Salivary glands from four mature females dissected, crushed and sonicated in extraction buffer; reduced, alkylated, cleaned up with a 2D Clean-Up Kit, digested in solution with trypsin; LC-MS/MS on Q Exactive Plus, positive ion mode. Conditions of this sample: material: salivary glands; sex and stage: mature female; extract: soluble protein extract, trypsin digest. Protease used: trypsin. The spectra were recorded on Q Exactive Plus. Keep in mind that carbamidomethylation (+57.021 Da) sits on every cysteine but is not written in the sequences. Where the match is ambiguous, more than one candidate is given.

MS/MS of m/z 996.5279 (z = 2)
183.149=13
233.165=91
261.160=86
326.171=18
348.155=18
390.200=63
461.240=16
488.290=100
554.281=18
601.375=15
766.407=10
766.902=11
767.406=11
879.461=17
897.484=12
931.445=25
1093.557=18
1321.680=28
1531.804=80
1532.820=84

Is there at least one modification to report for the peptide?
Negative.

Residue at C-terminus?
Lysine (K).

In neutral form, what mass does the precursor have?
Applying (m/z − 1.00728) × 2 yields 1991.041 Da.

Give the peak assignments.
488.290 y4
601.375 y5
879.461 y7
1093.557 y9
1321.680 y11
1531.804 y13
766.407 y13(2+)
261.160 b2
390.200 b3
461.240 b4
233.165 a2
326.171 int PID
348.155 int FEA
554.281 int PIDLD
766.902 y13(2+) isotope
767.406 y13(2+) 2nd isotope
1532.820 y13 isotope

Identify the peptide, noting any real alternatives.
LFEAPIDLDVYDIPMIK
How sure: high, 99%

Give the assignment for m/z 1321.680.
The ion y11 gives the peak at m/z 1321.680; it corresponds to the last 11 residues (DLDVYDIPMIK), charge 1+.

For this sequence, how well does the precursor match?
That is an error of +4.4 ppm, since the calculated m/z is 996.5236.

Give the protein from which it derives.
Phospholipid-transporting ATPase (NEZAVI_LOCUS7980, A0A9P0HAL2), residues 440 to 456.